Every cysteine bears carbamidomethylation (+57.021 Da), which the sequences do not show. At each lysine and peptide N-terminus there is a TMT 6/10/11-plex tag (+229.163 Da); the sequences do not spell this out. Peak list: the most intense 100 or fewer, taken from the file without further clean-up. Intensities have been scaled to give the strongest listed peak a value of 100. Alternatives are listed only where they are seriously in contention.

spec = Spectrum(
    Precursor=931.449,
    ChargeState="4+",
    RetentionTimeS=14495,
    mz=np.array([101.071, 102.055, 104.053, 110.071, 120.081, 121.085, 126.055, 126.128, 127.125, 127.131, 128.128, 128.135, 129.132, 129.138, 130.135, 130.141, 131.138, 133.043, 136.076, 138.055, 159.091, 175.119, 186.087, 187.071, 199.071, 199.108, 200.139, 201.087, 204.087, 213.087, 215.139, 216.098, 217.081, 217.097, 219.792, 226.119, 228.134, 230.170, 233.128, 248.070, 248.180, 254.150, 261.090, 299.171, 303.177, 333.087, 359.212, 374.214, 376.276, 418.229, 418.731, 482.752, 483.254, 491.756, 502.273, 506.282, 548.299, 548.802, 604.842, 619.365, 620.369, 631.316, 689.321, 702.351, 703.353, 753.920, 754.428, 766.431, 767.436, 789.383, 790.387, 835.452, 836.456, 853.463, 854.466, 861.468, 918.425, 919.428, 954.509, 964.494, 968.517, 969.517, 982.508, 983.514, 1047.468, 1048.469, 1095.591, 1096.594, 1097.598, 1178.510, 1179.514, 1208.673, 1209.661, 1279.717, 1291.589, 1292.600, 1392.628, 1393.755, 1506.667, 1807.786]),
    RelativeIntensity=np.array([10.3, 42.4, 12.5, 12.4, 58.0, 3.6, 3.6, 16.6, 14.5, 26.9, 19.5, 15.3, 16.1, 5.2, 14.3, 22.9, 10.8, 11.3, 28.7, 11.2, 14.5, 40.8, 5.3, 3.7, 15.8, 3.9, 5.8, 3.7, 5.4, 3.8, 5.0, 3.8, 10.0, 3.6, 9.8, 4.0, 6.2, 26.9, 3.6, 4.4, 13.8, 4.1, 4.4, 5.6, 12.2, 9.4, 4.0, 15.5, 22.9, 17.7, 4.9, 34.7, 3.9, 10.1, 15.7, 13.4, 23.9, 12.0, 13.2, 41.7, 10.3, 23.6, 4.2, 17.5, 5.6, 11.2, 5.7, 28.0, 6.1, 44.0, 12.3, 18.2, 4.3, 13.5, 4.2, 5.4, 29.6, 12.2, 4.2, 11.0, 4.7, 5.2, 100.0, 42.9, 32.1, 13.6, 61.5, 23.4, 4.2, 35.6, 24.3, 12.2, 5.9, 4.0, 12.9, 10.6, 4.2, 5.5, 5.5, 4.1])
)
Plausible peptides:
#1 EFIFSELLANLYSCGDQNTLMEESAEQAQR, probability 99%
Mods: only the fixed ones
Elemental formula: C157[13C]4H249N40[15N]O56S2
Calculated monoisotopic mass: 3721.7443 Da
Explained intensity: 81%
Bond coverage: 22 of 29
Protein's organism: Mus musculus
Observed mass: 3721.767 Da
Ion assignments: 101.071 -> imm. Q, 102.055 -> imm. E, 104.053 -> imm. M, 120.081 -> imm. F, 121.085 -> imm. F M+1, 126.128 -> reporter, 127.125 -> reporter, 127.131 -> reporter, 128.128 -> reporter, 128.135 -> reporter, 129.132 -> reporter, 129.138 -> reporter, 130.135 -> reporter, 130.141 -> reporter, 131.138 -> reporter, 133.043 -> imm. C(cam), 136.076 -> imm. Y, 175.119 -> y(1), 186.087 -> int. AN, 199.071 -> int. SE-18, 200.139 -> int. NL-28, 201.087 -> int. AE, 215.139 -> int. TL, 216.098 -> int. NT, 217.081 -> int. SE, 228.134 -> int. NL, 230.170 -> whole tag, 248.070 -> int. SC, 261.090 -> int. ME, 299.171 -> int. LAN, 303.177 -> y(2), 333.087 -> int. CGD, 359.212 -> b(1), 374.214 -> y(3), 502.273 -> y(4), 506.282 -> b(2), 619.365 -> b(3), 620.369 -> b(3) M+1, 631.316 -> y(5), 702.351 -> y(6), 703.353 -> y(6) M+1, 766.431 -> b(4), 767.436 -> b(4) M+1, 789.383 -> y(7), 790.387 -> y(7) M+1, 835.452 -> b(5)-18, 836.456 -> b(5)-18 M+1, 853.463 -> b(5), 854.466 -> b(5) M+1, 918.425 -> y(8), 919.428 -> y(8) M+1, 954.509 -> a(6), 964.494 -> b(6)-18, 982.508 -> b(6), 983.514 -> b(6) M+1, 1047.468 -> y(9), 1048.469 -> y(9) M+1, 1095.591 -> b(7), 1096.594 -> b(7) M+1, 1097.598 -> b(7) M+2, 1178.510 -> y(10), 1179.514 -> y(10) M+1, 1208.673 -> b(8), 1279.717 -> b(9), 1291.589 -> y(11), 1292.600 -> y(11) M+1, 1392.628 -> y(12), 1393.755 -> b(10)

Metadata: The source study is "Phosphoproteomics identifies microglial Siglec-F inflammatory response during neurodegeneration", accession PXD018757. The sample under study is from Mus musculus. Sample details: method: TMT labelled, phosphopeptide enrichment, LC-MS/MS. The digest was prepared with trypsin. MS/MS fragmentation: HCD.